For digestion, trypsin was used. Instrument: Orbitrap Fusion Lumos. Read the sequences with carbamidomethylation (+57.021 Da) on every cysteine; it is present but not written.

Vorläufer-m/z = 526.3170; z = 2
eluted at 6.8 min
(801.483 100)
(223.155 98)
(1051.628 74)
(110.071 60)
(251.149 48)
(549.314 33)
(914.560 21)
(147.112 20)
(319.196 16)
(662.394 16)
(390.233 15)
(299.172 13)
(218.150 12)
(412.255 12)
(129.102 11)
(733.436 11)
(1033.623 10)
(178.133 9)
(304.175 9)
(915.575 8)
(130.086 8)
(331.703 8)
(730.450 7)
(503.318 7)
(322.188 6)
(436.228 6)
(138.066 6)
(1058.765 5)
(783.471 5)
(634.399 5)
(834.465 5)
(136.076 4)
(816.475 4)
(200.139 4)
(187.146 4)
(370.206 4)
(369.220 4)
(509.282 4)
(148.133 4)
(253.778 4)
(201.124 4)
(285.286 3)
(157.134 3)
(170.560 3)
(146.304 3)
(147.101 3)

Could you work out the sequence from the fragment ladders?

The precursor appears at m/z 526.3170 with charge 2+; its neutral mass is 1050.619 Da.

y series, read from the C-terminus, beginning at water plus a proton (19.018):
y1 147.112: +128.094 = K
y2 218.150: +71.038 = A
y3 319.196: +101.046 = T
y4 390.233: +71.037 = A
y5 503.318: +113.085 = L/I
y7 730.450: +227.132 = a gap that fits A + R, or L/I + N, or Q + V (order open)
y8 801.483: +71.033 = A
y9 914.560: +113.077 = L/I
Step from the last y ion to MH+: 137.07 = H

b series, N-terminal end first, starting from the mass of a proton (1.007):
b2 251.149: +250.142 = a gap that fits H + L/I (order open)
b3 322.188: +71.039 = A
b4 436.228: +114.040 = N
b5 549.314: +113.086 = L/I
b6 662.394: +113.080 = L/I
b7 733.436: +71.042 = A
Taking water and the last b ion from MH+ leaves 300.18 = a gap, not read here

Sequence matched: HIANLLATAK (theoretical mass 1050.619 Da). The mass differences alone cannot distinguish L from I.

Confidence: 99%
Ion assignments:
m/z 110.071: imm. H
m/z 129.102: y(1)-H2O
m/z 130.086: y(1)-NH3
m/z 147.112: y(1)
m/z 200.139: y(2)-H2O
m/z 201.124: y(2)-NH3
m/z 218.150: y(2)
m/z 223.155: a(2)
m/z 251.149: b(2)
m/z 299.172: internal IAN
m/z 304.175: b(3)-H2O
m/z 319.196: y(3)
m/z 322.188: b(3)
m/z 331.703: b(6)++
m/z 390.233: y(4)
m/z 412.255: internal IANL
m/z 436.228: b(4)
m/z 503.318: y(5)
m/z 549.314: b(5)
m/z 634.399: a(6)
m/z 662.394: b(6)
m/z 730.450: y(7)
m/z 733.436: b(7)
m/z 783.471: y(8)-H2O
m/z 801.483: y(8)
m/z 816.475: b(8)-H2O
m/z 914.560: y(9)
m/z 1051.628: prec